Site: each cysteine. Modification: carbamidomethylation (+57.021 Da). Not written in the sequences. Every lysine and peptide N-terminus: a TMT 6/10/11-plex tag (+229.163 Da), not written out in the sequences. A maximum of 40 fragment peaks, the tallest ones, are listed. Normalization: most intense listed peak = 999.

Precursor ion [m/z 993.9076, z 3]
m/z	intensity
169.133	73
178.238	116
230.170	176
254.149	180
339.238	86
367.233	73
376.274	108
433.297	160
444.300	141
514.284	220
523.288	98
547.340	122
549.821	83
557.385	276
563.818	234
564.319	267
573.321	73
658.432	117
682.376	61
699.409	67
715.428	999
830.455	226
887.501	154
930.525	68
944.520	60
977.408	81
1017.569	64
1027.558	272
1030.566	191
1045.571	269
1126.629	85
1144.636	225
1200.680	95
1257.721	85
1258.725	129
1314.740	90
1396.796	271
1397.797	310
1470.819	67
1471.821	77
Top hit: TLITNDGTVLGVGIPVGITVDPANGK [0.99]
Chemical formula: C127[13C]8H229N31[15N]2O41
Error: -1.6 ppm
Matched intensity: 84%
Bonds covered: 18 of 25
Protein: EGF-like domain-containing protein (LRP2, A0ABI8A380)
Residues: 1862-1887
Organism: Felis catus
Observed mass: 2978.701 Da
Ion assignments: tag ion = 230.17 | PVG internal = 254.15 | VGIP internal = 367.23 | y1 = 376.27 | y2 = 433.30 | b2 = 444.30 | y3 = 547.34 | b3 = 557.39 | y9-NH3(2+) = 563.82 | y9-NH3(2+) 13C = 564.32 | b4 = 658.43 | y5 = 715.43 | y6 = 830.46 | b6 = 887.50 | b7 = 944.52 | a8 = 1017.57 | b8-H2O = 1027.56 | y8 = 1030.57 | b8 = 1045.57 | b9-H2O = 1126.63 | b9 = 1144.64 | y10 = 1200.68 | b10 = 1257.72 | b10 13C = 1258.73 | b11 = 1314.74 | y12 = 1396.80 | y12 13C = 1397.80 | b13 = 1470.82 | b13 13C = 1471.82

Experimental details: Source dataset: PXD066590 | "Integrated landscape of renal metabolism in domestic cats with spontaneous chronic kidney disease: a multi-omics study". Taxon: Felis catus. Sample details: material: kidney cortex. Enzyme: trypsin. MS/MS acquired on Orbitrap Fusion Lumos.